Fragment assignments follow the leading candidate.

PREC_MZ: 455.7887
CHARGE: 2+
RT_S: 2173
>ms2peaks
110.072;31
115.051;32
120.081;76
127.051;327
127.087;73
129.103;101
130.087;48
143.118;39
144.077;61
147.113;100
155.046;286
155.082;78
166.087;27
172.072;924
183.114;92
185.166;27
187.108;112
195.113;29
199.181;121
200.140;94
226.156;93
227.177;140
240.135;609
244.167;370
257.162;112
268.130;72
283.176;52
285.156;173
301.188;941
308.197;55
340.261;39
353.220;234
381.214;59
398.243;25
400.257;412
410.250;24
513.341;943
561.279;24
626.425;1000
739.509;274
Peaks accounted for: y(1)-H2O = 129.103, y(1)-NH3 = 130.087, a(2) = 144.077, y(1) = 147.113, b(2)-NH3 = 155.046, b(2) = 172.072, internal-LL-CO = 199.181, internal-LL = 227.177, a(3) = 257.162, b(3)-NH3 = 268.130, b(3) = 285.156, b(4)-NH3 = 381.214, b(4) = 398.243, y(5) = 513.341, y(6) = 626.425, y(7) = 739.509
Call: GNLLPVAVK
Posterior probability: 0.95
Calculated mass: 909.5648 Da
Mass error: -2.1 ppm
Intensity explained: 53%
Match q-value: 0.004
Observed mass: 909.563 Da
Residues the ladder does not order: G1-N2, P5-V8

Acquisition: The protease used was trypsin. Fragmentation = HCD.